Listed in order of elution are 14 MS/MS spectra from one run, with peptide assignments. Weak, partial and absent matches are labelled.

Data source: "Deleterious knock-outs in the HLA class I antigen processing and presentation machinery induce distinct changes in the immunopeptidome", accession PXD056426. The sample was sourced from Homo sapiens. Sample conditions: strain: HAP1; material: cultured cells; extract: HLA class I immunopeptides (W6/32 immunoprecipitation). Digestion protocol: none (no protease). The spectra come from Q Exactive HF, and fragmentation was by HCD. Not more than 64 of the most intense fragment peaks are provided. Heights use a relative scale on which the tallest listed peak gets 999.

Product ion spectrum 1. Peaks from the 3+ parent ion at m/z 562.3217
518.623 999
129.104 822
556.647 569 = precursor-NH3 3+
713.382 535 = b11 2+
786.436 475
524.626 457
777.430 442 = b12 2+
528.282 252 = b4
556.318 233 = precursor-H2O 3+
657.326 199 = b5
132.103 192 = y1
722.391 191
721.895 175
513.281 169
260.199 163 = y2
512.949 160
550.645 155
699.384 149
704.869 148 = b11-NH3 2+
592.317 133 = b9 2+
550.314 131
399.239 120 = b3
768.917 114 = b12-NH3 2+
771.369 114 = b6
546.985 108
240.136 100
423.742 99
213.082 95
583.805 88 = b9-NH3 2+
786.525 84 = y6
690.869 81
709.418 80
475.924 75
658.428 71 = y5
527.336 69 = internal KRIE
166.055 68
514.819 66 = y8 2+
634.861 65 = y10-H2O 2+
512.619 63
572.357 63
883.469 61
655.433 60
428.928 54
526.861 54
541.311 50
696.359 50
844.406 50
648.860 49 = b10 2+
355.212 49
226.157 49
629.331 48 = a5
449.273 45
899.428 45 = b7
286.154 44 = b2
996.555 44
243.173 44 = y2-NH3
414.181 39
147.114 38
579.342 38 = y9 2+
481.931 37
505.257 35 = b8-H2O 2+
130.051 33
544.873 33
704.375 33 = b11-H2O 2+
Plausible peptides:
1. REIEENQKRIEKL - 99%

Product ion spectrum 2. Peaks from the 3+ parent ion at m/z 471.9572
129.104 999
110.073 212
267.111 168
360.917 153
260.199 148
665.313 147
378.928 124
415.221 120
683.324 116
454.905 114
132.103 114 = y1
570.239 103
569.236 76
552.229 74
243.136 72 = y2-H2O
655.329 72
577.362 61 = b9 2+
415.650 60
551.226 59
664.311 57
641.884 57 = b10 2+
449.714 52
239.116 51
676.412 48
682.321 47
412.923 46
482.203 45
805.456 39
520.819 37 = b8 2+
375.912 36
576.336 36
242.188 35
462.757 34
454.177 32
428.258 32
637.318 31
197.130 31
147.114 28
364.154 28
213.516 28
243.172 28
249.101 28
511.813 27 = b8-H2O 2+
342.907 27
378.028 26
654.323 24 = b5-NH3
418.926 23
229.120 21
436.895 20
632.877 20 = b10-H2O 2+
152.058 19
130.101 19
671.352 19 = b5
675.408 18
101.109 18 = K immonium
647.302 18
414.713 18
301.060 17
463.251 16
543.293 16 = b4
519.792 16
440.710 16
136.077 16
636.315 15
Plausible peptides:
1. REEKQKKLIEL - 90%
Probable co-eluting peptide: HESGASIKI [z=2] - y2 at 260.199, b2 at 267.111, b5 at 482.203, b6 at 569.236, y7 at 675.408, b7 at 682.321

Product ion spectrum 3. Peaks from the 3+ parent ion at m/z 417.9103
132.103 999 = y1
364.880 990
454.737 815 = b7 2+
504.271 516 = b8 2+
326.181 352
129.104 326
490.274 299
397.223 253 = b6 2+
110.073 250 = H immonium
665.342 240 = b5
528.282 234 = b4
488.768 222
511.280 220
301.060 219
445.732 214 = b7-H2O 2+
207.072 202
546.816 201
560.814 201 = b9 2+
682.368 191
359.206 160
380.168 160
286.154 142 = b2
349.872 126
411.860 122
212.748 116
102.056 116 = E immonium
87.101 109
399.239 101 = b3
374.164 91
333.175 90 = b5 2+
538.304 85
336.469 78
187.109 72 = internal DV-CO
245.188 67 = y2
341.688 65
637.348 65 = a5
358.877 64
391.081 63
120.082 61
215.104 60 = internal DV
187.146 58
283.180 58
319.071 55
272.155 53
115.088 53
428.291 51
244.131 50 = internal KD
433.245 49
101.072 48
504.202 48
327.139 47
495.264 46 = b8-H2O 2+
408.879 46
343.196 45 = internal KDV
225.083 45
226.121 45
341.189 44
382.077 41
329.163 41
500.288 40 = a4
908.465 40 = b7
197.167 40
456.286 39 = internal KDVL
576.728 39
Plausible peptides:
1. RELEHKDVLL - 99%

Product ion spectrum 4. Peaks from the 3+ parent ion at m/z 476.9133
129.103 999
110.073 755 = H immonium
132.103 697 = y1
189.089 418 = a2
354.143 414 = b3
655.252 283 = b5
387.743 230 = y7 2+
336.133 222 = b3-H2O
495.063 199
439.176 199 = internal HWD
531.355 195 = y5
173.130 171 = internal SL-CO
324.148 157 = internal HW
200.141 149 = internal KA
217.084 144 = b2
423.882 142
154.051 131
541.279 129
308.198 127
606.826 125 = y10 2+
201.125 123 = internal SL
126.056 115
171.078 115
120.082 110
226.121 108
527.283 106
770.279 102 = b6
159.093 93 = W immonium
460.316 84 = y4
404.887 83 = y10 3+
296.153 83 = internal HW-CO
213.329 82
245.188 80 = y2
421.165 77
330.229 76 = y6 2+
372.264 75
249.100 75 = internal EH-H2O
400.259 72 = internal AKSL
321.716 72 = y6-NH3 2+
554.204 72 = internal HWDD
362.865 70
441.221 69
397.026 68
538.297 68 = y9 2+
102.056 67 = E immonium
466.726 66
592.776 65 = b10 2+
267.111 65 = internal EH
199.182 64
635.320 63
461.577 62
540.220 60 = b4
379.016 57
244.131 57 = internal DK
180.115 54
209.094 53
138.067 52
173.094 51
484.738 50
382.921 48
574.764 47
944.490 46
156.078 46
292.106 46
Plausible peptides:
1. SEHWDDKAKSLL - 99%

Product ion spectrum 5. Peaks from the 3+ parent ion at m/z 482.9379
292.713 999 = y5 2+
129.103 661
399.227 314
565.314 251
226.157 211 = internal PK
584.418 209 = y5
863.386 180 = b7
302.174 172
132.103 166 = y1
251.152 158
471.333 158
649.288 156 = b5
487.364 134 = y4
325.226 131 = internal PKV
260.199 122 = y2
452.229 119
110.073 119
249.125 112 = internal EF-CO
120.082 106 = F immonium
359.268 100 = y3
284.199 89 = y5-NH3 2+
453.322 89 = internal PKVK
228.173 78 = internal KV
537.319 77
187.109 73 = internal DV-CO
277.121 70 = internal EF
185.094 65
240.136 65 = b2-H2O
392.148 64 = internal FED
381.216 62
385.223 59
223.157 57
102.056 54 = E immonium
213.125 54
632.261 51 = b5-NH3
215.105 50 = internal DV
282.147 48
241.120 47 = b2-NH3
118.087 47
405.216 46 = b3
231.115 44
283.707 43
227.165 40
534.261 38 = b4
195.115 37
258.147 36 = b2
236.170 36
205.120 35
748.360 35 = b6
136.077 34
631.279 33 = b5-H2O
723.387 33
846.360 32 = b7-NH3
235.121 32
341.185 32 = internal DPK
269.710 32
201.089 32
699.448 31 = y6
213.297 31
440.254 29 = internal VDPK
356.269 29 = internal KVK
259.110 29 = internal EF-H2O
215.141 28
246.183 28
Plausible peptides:
1. KEFEDVDPKVKL - 99%
Probable co-eluting peptide: HLSNIPPSV [z=2] - y1 at 118.087, y2 at 205.120, b2 at 251.152, y3 at 302.174, y4 at 399.227, b4 at 452.229, b5 at 565.314

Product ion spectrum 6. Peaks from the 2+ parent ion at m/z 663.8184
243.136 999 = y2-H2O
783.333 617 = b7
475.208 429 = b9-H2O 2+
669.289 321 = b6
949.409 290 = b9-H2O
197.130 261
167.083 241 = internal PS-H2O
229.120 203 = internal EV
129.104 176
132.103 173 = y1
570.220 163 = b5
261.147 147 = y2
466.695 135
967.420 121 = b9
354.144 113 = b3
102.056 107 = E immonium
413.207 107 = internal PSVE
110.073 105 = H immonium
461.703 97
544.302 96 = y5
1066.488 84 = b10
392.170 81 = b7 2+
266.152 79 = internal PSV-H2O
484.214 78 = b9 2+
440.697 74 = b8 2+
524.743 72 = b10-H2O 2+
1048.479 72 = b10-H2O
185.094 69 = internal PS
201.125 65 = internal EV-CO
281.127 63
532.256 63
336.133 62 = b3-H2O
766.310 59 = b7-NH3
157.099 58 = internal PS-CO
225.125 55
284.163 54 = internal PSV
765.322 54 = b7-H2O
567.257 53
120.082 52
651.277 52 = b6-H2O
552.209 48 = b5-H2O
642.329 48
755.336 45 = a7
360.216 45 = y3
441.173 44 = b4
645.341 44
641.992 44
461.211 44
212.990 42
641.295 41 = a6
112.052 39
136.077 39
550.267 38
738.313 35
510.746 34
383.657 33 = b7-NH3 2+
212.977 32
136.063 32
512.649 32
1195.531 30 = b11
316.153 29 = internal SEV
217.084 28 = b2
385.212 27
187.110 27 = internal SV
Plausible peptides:
1. SEHSEVNPSVEL - 99%

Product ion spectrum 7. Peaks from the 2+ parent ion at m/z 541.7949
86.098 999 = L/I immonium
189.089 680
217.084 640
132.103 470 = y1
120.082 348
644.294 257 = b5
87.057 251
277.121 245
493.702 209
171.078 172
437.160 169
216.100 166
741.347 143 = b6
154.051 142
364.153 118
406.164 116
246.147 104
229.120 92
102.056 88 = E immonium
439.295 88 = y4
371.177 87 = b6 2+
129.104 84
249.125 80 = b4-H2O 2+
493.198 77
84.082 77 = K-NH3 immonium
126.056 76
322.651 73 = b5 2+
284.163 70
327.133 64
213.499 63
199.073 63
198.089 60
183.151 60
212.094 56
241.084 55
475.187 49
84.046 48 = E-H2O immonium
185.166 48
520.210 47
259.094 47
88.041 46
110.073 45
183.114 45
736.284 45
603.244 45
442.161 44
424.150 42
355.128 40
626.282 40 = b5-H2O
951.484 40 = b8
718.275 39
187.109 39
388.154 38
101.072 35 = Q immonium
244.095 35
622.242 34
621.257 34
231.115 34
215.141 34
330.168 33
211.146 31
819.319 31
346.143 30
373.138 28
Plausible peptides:
1. KEEQEPPIL - 75%
2. TLAQDDPPII - 15%
Different peptides fit this precursor.
Probable co-eluting peptide: SEFEENTNL [z=2] - b2 at 217.084, y2 at 246.147, b3 at 364.153, b4 at 493.198, b5 at 622.242, b6 at 736.284

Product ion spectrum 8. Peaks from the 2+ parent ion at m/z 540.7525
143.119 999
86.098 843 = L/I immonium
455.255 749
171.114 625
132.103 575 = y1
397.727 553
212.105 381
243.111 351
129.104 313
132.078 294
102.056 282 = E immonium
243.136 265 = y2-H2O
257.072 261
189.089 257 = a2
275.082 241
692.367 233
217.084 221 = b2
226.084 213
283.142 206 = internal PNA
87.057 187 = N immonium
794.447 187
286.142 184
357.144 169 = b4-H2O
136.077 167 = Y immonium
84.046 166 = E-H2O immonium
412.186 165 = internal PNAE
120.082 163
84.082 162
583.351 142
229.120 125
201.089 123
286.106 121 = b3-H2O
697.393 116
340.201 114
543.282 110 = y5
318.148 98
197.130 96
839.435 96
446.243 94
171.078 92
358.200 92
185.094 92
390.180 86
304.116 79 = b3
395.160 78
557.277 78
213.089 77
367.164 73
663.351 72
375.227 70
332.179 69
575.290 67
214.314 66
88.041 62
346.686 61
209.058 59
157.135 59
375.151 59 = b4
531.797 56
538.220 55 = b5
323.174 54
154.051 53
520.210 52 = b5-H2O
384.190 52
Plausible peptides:
1. SESAYPNAEL - 99%
Probable co-eluting peptide: GLDPNKPPEL [z=2] - b2 at 171.114, b3 at 286.142, y3 at 358.200, y4 at 455.255, y5 at 583.351, y6 at 697.393, y7 at 794.447

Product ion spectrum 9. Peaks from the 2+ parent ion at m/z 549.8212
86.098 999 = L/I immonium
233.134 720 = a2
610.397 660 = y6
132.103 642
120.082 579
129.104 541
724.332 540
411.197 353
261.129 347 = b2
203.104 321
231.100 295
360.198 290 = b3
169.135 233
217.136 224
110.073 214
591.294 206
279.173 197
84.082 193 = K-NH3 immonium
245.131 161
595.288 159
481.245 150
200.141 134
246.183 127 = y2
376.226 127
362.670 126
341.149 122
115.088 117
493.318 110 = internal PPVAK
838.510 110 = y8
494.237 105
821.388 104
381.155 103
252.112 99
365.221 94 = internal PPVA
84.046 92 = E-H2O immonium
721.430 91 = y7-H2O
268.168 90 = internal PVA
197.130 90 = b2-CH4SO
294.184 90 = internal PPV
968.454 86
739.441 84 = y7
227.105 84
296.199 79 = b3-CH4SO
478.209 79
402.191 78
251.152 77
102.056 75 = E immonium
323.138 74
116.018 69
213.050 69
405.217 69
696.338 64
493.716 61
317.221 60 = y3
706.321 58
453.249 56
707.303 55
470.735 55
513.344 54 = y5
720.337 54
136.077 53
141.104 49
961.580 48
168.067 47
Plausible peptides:
1. M(ox)LVEPPVAKV - 99%
Probable co-eluting peptide: TEIHNEPFL [z=2] - y1 at 132.103, b2 at 231.100, y2 at 279.173, y3 at 376.226, b4 at 481.245, b5 at 595.288, b6 at 724.332, b7 at 821.388, b8 at 968.454

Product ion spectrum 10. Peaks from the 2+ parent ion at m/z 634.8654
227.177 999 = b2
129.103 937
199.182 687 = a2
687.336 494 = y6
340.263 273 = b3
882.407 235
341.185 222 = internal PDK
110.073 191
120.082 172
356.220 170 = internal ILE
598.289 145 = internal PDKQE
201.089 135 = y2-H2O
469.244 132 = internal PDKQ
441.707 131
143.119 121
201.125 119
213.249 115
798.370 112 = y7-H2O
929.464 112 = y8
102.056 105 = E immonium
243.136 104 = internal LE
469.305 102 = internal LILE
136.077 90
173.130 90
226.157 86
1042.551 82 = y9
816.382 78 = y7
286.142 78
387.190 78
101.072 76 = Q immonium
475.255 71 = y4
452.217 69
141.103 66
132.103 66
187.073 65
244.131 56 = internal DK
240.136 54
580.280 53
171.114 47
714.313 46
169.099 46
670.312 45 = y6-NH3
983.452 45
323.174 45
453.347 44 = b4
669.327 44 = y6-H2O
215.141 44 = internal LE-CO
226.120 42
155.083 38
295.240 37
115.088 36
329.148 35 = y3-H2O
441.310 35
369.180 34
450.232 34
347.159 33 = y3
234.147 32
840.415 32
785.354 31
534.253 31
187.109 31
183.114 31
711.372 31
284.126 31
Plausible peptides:
1. LLILEPDKQEA - 99%

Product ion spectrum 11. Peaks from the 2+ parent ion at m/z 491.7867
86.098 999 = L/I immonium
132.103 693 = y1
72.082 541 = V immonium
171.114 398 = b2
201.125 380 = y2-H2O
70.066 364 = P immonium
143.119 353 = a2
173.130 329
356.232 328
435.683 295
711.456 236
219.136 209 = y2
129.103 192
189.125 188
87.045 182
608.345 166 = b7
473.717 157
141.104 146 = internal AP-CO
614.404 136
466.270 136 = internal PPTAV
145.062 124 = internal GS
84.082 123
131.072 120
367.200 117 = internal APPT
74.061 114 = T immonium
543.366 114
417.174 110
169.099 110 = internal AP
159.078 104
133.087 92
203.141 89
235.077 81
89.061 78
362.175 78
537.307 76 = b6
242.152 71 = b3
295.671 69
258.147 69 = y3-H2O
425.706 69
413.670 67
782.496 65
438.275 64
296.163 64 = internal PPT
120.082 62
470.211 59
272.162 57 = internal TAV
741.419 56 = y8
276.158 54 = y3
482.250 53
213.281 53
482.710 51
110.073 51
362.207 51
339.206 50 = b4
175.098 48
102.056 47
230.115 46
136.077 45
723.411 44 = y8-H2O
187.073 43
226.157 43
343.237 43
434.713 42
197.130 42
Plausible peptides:
1. VAAPPTAVGSL - 99%

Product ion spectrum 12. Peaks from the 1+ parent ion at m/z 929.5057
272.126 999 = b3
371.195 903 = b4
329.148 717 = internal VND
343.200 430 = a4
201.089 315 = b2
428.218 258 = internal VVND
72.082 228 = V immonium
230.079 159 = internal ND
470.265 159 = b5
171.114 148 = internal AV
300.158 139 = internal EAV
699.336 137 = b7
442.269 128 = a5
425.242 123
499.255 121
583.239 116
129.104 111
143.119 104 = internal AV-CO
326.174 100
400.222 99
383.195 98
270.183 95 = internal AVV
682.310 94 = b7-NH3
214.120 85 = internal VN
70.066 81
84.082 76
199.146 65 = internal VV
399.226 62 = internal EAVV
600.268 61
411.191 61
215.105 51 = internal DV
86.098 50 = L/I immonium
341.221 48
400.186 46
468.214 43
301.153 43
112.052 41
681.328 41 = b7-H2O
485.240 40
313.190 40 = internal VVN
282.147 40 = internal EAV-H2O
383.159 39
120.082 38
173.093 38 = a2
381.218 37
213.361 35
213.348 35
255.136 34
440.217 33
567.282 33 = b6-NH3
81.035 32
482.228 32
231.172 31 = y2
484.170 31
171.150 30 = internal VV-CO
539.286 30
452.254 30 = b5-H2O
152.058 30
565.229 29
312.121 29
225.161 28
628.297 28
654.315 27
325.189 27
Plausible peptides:
1. AEAVVNDVL - 99%

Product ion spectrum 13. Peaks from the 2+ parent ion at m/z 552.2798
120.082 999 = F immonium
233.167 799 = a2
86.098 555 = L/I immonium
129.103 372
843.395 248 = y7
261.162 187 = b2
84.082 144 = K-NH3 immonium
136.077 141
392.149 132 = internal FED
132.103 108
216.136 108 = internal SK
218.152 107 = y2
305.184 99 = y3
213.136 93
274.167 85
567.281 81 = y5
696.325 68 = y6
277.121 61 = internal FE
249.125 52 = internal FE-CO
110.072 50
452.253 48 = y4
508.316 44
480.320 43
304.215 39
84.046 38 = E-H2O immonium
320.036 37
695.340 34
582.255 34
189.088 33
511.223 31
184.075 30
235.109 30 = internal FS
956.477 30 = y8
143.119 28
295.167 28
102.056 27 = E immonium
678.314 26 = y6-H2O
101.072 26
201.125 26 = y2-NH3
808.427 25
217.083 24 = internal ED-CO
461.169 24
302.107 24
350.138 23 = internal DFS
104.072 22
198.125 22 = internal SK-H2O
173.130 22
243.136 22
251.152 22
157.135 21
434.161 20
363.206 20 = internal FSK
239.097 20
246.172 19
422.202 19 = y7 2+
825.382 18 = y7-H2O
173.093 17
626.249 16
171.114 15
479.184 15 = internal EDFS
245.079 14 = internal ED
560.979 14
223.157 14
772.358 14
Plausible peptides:
1. FLFEDFSKA - 99%

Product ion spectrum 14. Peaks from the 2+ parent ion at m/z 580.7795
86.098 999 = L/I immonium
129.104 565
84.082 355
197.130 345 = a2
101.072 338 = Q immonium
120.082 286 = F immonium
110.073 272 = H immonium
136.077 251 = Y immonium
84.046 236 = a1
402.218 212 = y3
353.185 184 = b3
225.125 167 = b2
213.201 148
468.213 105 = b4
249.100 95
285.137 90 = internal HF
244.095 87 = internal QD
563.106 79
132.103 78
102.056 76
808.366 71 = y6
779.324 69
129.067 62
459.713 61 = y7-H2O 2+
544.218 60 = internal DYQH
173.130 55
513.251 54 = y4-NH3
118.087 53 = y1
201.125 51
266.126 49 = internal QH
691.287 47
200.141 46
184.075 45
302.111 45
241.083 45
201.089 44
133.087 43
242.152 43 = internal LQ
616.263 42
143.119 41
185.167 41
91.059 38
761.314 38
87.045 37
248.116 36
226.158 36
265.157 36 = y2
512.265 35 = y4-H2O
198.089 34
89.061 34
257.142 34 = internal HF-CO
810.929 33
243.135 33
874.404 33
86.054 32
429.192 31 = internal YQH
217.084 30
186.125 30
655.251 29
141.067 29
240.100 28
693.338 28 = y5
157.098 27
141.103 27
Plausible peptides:
1. (pyro)-QLQDYQHFV - 99%